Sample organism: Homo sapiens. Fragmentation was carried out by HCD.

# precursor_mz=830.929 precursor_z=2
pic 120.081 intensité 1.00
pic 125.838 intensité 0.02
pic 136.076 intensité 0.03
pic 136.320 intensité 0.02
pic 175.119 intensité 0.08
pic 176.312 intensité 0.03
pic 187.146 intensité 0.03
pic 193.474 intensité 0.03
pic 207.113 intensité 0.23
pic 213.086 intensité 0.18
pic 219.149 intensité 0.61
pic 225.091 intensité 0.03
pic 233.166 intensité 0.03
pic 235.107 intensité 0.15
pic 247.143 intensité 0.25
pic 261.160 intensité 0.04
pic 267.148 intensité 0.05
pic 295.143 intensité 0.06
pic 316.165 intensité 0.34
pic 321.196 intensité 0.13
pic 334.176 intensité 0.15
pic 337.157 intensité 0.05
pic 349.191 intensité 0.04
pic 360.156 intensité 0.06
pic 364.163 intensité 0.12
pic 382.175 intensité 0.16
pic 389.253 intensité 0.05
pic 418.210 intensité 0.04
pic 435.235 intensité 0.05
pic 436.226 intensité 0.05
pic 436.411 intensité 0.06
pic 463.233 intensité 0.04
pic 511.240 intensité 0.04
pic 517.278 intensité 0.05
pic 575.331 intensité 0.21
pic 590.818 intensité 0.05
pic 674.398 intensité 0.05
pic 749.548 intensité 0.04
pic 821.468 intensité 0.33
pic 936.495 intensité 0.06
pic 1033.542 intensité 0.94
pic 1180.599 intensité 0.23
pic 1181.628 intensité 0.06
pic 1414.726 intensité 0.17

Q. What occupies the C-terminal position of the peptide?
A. Arginine (R)

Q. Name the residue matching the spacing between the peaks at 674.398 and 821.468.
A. Delta = 147.070; match: phenylalanine (F) (residue mass 147.068).

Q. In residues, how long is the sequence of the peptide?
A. Residues: 13.

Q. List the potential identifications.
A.
* FVSFFPDFVWTLR | 0.99

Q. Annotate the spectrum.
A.
120.081 → imm(F)
175.119 → y1
207.113 → internal SF-CO
213.086 → internal PD
219.149 → a2
235.107 → internal SF
247.143 → b2
267.148 → internal FF-CO
295.143 → internal FF
316.165 → b3-H2O
334.176 → b3
360.156 → internal FPD
382.175 → internal SFF
389.253 → y3
463.233 → b4-H2O
517.278 → y8 2+
575.331 → y4
590.818 → y9 2+
674.398 → y5
821.468 → y6
936.495 → y7
1033.542 → y8
1180.599 → y9
1414.726 → y11

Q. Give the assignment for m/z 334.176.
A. Identity of m/z 334.176: b3 - the first 3 residues (FVS), charge 1+.